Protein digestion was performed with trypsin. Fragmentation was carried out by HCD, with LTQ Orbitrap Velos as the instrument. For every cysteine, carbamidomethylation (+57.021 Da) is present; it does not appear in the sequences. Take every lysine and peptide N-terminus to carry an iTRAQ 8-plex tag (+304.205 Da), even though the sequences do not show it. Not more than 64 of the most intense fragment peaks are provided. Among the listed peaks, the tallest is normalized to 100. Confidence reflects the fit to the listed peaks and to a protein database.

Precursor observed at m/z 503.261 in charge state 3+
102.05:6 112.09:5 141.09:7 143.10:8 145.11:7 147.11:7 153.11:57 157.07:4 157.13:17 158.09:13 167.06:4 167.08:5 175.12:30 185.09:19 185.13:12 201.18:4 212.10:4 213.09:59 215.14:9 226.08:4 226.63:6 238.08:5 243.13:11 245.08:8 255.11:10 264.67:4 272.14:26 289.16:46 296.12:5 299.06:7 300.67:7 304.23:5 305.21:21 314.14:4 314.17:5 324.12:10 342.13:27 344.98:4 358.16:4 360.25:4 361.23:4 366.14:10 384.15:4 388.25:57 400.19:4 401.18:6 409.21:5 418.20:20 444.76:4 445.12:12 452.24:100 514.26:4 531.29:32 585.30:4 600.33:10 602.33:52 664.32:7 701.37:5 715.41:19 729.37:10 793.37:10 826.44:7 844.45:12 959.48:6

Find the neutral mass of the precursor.
In daltons, 1506.761, from (m/z − 1.00728) × 3.

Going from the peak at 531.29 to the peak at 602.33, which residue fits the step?
Peak-to-peak difference 71.04; matches alanine (A), residue mass 71.04.

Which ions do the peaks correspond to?
175.12: y1 +R, 289.16: y2 +N, 418.20: y3 +E, 531.29: y4 +L, 602.33: y5 +A, 715.41: y6 +L, 844.45: y7 +E, 959.48: y8 +D, 452.24: b1 +M[Oxidation], 664.32: b3 +PD, 793.37: b4 +E, 158.09: y1-NH3, 272.14: y2-NH3, 400.19: y3-H2O, 401.18: y3-NH3, 514.26: y4-NH3, 585.30: y5-NH3, 826.44: y7-H2O, 600.33: b3-CH4SO, 729.37: b4-CH4SO, 157.13: LA-CO internal, 185.09: PD-CO internal, 185.13: LA internal, 213.09: PD internal, 215.14: EL-CO internal, 243.13: EL internal, 245.08: DE internal, 314.17: ELA internal, 324.12: PDE-H2O internal, 342.13: PDE internal, 358.16: DEL internal, 102.05: immonium E, 112.09: immonium R-NH3, 305.21: whole tag

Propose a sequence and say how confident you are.
M[Oxidation]PDELALENR
Estimated confidence: near certain
Runners-up: none

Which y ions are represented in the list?
y1, y2, y3, y4, y5, y6, y7 and y8.

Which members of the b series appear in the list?
b1, b3 and b4.